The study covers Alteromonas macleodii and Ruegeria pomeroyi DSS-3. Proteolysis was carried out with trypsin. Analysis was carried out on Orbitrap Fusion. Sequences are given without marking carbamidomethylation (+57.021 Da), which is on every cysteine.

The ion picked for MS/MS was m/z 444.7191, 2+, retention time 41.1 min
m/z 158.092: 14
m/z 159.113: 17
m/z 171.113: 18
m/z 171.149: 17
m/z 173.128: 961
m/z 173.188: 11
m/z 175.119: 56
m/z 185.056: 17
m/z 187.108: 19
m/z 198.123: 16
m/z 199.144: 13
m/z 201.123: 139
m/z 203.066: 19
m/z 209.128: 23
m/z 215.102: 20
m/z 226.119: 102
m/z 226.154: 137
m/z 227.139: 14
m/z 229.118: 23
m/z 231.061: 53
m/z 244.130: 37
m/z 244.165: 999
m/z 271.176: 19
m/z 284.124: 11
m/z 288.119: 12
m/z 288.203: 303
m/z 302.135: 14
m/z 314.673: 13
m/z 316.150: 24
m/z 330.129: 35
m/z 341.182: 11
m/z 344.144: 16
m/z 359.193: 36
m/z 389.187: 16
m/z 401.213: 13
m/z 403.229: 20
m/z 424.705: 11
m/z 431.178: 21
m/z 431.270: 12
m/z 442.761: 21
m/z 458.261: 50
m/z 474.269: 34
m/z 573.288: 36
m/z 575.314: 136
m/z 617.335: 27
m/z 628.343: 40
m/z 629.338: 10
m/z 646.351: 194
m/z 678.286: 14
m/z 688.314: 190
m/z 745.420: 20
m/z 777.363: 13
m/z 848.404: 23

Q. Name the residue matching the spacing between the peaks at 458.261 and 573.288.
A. Peak-to-peak difference 115.027; matches aspartate (D), residue mass 115.027.

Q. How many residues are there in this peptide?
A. It contains 8 residues.

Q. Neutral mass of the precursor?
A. 887.424 Da = 2 × (m/z − 1.00728).

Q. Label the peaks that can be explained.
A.
173.128	a2
187.108	DV-CO internal
201.123	b2
203.066	DD-CO internal
215.102	DV internal
226.154	y2-H2O
227.139	y2-NH3
229.118	LD internal
231.061	DD internal
244.165	y2
316.150	b3
330.129	DDV internal
341.182	y3-H2O
344.144	LDD internal
359.193	y3
431.178	b4
458.261	y4
573.288	y5
688.314	y6

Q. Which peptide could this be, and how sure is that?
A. SLDDVDPK
Confidence: 99%
Probably mixed in: GSVATADLR (2+, m/z 445.24): y1 175.119, b3 244.130, y2 288.203, y3 403.229, y4 474.269, y5 575.314, y6 646.351, y7 745.420